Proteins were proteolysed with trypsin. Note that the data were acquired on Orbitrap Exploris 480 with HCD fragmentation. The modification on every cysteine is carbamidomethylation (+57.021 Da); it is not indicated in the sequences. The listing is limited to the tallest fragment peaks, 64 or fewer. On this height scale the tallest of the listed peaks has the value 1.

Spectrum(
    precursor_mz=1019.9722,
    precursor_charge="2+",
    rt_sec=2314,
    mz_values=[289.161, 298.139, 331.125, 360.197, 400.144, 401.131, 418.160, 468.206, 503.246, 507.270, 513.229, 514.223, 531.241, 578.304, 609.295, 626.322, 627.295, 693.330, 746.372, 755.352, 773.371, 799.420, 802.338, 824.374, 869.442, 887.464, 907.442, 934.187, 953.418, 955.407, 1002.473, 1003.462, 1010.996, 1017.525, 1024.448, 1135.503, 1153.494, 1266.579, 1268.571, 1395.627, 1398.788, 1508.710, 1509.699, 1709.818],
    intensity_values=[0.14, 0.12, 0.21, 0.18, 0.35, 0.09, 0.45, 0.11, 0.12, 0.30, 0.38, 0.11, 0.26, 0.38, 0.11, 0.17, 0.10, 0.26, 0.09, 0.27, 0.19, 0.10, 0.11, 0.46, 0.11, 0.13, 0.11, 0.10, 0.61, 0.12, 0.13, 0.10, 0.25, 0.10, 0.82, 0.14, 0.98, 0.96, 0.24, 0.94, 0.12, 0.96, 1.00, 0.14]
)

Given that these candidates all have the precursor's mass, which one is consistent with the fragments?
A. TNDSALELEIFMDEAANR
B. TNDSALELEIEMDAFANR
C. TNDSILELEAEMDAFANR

The answer is C, TNDSILELEAEMDAFANR. Ion matches (b and y): 5 for A, 9 for B and 16 for C.

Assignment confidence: confident
Assigned peaks: y2 = 289.161, b3 = 331.125, y3 = 360.197, b4-H2O = 400.144, b4-NH3 = 401.131, b4 = 418.160, a5 = 503.246, y4 = 507.270, b5-H2O = 513.229, b5-NH3 = 514.223, b5 = 531.241, y5 = 578.304, b6-H2O = 626.322, b6-NH3 = 627.295, y6 = 693.330, b7-H2O = 755.352, b7 = 773.371, y7 = 824.374, y8 = 953.418, y9 = 1024.448, y10-H2O = 1135.503, y10 = 1153.494, y11 = 1266.579, y12 = 1395.627, y13 = 1508.710